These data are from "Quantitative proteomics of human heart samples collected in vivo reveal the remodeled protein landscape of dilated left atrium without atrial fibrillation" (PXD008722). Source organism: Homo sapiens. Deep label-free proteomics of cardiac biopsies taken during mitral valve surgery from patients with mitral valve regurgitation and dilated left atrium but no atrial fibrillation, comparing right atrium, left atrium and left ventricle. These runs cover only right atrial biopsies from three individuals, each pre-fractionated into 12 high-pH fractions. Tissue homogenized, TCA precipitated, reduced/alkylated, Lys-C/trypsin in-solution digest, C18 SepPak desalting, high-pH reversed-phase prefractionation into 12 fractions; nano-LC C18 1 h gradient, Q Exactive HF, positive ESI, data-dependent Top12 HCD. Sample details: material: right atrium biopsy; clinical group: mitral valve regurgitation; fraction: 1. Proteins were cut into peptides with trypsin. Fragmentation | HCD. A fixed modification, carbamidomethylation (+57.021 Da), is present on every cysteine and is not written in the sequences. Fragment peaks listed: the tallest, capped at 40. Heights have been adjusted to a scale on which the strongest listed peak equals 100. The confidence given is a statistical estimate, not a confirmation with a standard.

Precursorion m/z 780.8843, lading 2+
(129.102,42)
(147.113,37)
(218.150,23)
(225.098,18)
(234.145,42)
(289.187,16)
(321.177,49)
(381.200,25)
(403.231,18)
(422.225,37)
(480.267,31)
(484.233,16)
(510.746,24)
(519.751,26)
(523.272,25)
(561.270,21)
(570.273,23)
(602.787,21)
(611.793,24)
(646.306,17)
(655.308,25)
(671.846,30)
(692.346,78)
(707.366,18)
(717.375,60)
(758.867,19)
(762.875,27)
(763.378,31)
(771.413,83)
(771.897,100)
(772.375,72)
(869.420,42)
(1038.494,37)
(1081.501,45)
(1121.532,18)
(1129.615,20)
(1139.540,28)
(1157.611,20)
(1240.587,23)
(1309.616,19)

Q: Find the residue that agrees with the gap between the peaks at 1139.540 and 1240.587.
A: Delta = 101.047; match: threonine (T) (residue mass 101.048).

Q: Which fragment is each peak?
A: 147.113 [y1], 234.145 [y2], 321.177 [y3], 422.225 [y4], 523.272 [y5], 869.420 [y9], 1081.501 [y11], 225.098 [b2], 381.200 [b3], 480.267 [b4], 692.346 [b6], 484.233 [b9++], 1038.494 [b10], 519.751 [b10++], 1139.540 [b11], 570.273 [b11++], 1240.587 [b12], 129.102 [y1-H2O], 510.746 [b10-H2O++], 1121.532 [b11-H2O], 561.270 [b11-H2O++], 611.793 [b12-H2O++], 1309.616 [b13-H2O], 655.308 [b13-H2O++], 772.375 [precursor-NH3++]

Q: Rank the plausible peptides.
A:
1) SHRVPDSSTATTSSK (0.99)

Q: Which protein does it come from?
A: A-kinase anchor protein SPHKAP (SPHKAP, Q2M3C7), residues 817 to 831.